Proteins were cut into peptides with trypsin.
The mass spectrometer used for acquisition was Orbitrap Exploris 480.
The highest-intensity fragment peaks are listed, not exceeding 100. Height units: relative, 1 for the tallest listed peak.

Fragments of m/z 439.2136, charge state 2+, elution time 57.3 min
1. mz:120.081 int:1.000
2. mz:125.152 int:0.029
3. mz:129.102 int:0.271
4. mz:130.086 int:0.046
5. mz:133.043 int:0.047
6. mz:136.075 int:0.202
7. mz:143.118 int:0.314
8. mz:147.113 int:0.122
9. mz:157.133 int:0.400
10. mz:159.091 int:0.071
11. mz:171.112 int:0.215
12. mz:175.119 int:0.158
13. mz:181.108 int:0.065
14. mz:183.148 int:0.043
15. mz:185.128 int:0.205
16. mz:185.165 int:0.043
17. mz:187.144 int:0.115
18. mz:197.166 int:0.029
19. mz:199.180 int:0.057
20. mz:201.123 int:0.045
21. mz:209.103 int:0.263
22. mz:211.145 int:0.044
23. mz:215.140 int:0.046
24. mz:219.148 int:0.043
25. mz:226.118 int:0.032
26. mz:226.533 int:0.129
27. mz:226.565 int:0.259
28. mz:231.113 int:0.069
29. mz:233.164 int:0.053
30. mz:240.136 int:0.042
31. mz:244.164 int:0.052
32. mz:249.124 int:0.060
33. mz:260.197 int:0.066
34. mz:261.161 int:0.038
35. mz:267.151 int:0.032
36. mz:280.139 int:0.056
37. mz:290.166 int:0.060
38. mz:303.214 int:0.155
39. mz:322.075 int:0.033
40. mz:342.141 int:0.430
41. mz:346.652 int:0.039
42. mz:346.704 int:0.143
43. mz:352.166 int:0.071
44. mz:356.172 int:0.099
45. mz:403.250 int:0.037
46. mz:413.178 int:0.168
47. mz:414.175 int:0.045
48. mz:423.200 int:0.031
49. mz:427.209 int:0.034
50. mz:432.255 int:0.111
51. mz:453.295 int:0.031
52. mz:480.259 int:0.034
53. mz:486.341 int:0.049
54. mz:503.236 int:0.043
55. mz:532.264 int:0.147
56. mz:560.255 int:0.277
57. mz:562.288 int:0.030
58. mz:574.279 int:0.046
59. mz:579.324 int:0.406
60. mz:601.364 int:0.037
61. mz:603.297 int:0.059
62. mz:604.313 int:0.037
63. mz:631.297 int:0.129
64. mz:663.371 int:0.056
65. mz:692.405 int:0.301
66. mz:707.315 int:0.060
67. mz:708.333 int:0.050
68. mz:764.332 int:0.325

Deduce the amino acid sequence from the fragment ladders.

The precursor, m/z 439.2136 with charge state 2+, has neutral mass 876.413 Da.

y ions read from the C-terminal end; the starting point is water plus a proton (19.018):
y ion 342.141: +323.123 = maybe H + W; order not shown
y ion 413.178: +71.037 = A
y ion 707.315: +294.137 = a gap consistent with F + F
y ion 764.332: +57.017 = G
MH+ exceeds the last y ion by 113.09, corresponding to L/I

Combined: LG[gap 294.137]A[gap 323.123]. These steps give only the mass of each gap. Any L could be I.

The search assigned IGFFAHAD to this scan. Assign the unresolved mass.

FF weighs 294.137, for the gap of 294.137.
HAD weighs 323.123, for the gap of 323.123.
Peptide mass: 876.413 Da (calculated).

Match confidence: secure, 98%
Assignments: 120.081 -> F immonium, 342.141 -> y3, 764.332 -> y7, 143.118 -> a2, 171.112 -> b2, 413.178 -> y4, 356.172 -> int. FAH, 352.166 -> int. GFF, 707.315 -> y6, 280.139 -> int. AHA, 427.209 -> int. FAHA, 423.200 -> int. GFFA